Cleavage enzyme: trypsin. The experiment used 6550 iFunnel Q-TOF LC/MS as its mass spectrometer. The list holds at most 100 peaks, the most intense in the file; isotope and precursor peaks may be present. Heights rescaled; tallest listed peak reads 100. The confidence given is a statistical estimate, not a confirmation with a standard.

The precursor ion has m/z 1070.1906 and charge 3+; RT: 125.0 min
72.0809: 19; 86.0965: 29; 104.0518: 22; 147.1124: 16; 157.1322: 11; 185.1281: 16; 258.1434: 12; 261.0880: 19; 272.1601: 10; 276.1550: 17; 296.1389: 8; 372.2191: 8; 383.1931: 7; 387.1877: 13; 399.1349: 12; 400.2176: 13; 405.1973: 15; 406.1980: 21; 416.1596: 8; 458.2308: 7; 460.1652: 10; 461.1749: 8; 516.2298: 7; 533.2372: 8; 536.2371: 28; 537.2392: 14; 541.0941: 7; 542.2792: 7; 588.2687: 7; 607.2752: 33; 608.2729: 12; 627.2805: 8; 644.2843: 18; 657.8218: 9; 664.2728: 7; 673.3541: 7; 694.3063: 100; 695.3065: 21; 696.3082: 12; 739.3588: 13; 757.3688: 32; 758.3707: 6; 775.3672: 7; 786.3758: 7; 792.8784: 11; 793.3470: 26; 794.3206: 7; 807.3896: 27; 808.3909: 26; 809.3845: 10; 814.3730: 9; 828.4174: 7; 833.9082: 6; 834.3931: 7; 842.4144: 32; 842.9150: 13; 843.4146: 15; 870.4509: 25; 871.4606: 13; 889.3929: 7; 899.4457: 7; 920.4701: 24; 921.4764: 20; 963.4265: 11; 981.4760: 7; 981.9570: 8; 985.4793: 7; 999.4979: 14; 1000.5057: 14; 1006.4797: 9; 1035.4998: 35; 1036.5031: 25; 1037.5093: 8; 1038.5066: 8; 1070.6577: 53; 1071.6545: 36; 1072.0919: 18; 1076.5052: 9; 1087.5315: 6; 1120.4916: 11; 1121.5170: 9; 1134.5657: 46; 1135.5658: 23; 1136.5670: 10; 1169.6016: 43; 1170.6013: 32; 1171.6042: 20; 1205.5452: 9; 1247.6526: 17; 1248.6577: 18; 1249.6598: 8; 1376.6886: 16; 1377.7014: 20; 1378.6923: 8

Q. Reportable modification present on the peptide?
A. No, there is none to report.

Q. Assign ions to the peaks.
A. 147.1124 = y1, 276.1550 = y2, 405.1973 = y3, 536.2371 = y4, 607.2752 = y5, 694.3063 = y6, 807.3896 = y7, 920.4701 = y8, 1035.4998 = y9, 1134.5657 = y10, 1247.6526 = y11, 1376.6886 = y12, 185.1281 = b2, 272.1601 = b3, 400.2176 = b4, 644.2843 = b6, 757.3688 = b7, 870.4509 = b8, 999.4979 = b9, 1169.6016 = b11, 258.1434 = y2-H2O, 387.1877 = y3-H2O, 383.1931 = b4-NH3, 739.3588 = b7-H2O, 157.1322 = a2, 261.0880 = internal ME, 460.1652 = internal SQED, 72.0809 = Imm-V, 86.0965 = Imm-L/I, 104.0518 = Imm-M, 537.2392 = y4 isotope, 608.2729 = y5 isotope, 695.3065 = y6 isotope, 696.3082 = y6 2nd isotope, 758.3707 = b7 isotope, 808.3909 = y7 isotope, 871.4606 = b8 isotope, 921.4764 = y8 isotope, 1000.5057 = b9 isotope, 1036.5031 = y9 isotope, 1037.5093 = y9 2nd isotope, 1038.5066 = y9 3rd isotope, 1135.5658 = y10 isotope, 1136.5670 = y10 2nd isotope, 1170.6013 = b11 isotope, 1171.6042 = b11 2nd isotope, 1248.6577 = y11 isotope, 1249.6598 = y11 2nd isotope, 1377.7014 = y12 isotope

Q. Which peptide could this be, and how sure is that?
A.
  AISQEDILEAVSNMTVMEIVDLISAMEEK	very strong